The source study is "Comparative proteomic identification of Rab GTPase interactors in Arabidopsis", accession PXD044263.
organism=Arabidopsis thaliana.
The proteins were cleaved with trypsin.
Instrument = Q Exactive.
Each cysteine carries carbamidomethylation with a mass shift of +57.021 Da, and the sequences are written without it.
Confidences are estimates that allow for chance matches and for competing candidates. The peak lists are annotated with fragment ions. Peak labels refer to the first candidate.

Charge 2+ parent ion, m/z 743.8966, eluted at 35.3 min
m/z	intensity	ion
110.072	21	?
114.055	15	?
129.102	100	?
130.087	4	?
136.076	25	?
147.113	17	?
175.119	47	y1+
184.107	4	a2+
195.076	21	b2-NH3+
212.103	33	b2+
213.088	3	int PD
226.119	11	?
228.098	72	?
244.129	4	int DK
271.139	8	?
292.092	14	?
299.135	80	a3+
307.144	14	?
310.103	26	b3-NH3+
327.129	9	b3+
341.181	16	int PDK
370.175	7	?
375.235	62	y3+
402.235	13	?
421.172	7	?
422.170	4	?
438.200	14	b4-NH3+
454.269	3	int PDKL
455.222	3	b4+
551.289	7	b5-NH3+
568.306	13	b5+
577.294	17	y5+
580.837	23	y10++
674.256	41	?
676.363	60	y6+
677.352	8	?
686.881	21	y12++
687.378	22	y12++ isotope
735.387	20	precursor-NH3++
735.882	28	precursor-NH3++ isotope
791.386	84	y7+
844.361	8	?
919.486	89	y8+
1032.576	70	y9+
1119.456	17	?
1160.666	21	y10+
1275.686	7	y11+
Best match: NPDKLKDVSDSIR [99%]
Molecular formula: C62H107N19O23 | Monoisotopic mass: 1485.7787 Da | Mass error: -0.0 ppm | Explained intensity: 67% | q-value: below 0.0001 | Neutral mass: 1485.779 Da